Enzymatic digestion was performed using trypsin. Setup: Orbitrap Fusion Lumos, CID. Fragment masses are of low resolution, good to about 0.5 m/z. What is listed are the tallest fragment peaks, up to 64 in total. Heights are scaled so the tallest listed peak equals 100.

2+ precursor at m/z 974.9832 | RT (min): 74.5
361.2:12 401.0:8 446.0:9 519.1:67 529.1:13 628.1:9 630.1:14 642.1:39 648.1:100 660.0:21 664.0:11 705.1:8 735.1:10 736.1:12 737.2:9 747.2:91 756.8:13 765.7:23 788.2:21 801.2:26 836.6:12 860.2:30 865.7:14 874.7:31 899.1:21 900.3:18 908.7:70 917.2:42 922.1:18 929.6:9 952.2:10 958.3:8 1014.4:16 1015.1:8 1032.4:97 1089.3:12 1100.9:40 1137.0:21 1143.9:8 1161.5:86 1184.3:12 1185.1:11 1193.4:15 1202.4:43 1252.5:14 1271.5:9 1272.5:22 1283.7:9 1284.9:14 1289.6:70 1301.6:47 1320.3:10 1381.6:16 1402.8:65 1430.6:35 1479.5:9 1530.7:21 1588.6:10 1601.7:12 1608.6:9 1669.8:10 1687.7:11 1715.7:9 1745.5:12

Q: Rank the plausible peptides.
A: EAFAQLQEGDIVEGTVSR
Estimated probability: 99%

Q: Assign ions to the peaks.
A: y3 at 361.2 | b4-H2O at 401.0 | y5 at 519.1 | b5-H2O at 529.1 | y6-H2O at 630.1 | b6-H2O at 642.1 | y6 at 648.1 | b6 at 660.0 | y7 at 747.2 | y14++ at 765.7 | b7 at 788.2 | y15++ at 801.2 | y8 at 860.2 | y16++ at 874.7 | b8-H2O at 899.1 | b8 at 917.2 | y9-NH3 at 958.3 | y10-H2O at 1014.4 | y10-NH3 at 1015.1 | y10 at 1032.4 | b10 at 1089.3 | y11 at 1161.5 | b11-H2O at 1184.3 | b11-H2O M+1 at 1185.1 | b11 at 1202.4 | y12-H2O at 1271.5 | y12-NH3 at 1272.5 | y12 at 1289.6 | b12 at 1301.6 | y13 at 1402.8 | b13 at 1430.6 | y14 at 1530.7 | b15 at 1588.6 | y15 at 1601.7 | b16-H2O at 1669.8 | b16 at 1687.7

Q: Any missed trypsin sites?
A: The peptide contains none.